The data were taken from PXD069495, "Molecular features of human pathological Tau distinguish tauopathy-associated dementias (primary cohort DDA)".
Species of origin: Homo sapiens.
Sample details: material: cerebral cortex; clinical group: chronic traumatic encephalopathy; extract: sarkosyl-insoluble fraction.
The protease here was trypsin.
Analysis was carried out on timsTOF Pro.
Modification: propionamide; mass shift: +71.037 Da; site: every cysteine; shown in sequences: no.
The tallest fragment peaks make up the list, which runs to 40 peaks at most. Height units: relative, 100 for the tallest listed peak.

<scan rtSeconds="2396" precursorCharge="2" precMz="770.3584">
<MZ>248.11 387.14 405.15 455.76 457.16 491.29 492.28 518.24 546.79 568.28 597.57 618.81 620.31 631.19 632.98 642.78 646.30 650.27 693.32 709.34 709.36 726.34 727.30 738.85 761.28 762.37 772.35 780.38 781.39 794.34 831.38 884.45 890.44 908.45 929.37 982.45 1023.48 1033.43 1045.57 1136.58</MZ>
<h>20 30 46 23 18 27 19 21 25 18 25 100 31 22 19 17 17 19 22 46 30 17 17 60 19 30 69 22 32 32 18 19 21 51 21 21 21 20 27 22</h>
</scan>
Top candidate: CTELNQAW[Dioxidation]SSLGK (good)
Formula: C64H102N18O24S
Precursor mass error: -0.8 ppm
Explained intensity: 28%
Bonds covered: 6 of 12
Residues whose order the peaks leave open: C1-E3, S9-K13
What each peak is:
* 248.11 = a(2)
* 387.14 = b(3)-H2O
* 405.15 = b(3)
* 491.29 = y(5)
* 518.24 = b(4)
* 709.36 = y(6)
* 762.37 = y(7)-H2O
* 780.38 = y(7)
* 831.38 = b(7)
* 890.44 = y(8)-H2O
* 908.45 = y(8)